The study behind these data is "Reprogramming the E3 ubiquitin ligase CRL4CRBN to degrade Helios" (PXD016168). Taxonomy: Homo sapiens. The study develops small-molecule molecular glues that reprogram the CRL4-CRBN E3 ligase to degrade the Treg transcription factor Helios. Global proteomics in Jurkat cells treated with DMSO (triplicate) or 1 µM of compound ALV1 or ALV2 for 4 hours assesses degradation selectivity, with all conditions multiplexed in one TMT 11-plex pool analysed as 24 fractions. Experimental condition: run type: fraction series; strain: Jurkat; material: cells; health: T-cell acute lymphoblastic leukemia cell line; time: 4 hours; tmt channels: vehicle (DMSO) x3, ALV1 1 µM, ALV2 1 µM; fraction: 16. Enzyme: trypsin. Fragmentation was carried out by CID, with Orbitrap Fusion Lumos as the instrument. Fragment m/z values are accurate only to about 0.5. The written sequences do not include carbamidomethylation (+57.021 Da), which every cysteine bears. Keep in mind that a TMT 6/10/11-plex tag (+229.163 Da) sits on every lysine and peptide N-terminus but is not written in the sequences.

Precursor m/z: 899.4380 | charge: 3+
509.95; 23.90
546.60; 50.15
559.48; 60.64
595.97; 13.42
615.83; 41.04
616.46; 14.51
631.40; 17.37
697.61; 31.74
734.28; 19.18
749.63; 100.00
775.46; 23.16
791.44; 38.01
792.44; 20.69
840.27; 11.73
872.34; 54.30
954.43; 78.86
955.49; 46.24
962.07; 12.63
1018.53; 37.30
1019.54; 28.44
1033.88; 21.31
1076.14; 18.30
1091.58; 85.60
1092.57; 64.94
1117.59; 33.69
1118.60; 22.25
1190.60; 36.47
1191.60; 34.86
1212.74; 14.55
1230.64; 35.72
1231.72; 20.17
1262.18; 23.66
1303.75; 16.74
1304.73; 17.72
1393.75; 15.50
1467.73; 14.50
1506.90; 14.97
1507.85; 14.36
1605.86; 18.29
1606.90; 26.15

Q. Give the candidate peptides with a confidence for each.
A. DSDVEGGEVLYLVHYCGWNVR 0.99

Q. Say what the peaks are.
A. y8 at 1091.58; y7 at 954.43; y8+i at 1092.57; b9²⁺ at 559.48; b14²⁺ at 872.34; y8²⁺ at 546.60; y7+i at 955.49; b10²⁺ at 615.83; y6 at 791.44; b8 at 1018.53; y9 at 1190.60; b10 at 1230.64; b9 at 1117.59; b11²⁺ at 697.61; b8+i at 1019.54; b8²⁺ at 509.95; b5 at 775.46; b9+i at 1118.60; b16²⁺ at 1033.88; y6+i at 792.44; b10+i at 1231.72; y11²⁺ at 734.28; b13 at 1605.86; y5 at 631.40; y10 at 1303.75; b11 at 1393.75; b12 at 1506.90; b12+i at 1507.85; y9²⁺ at 595.97; y13²⁺ at 840.27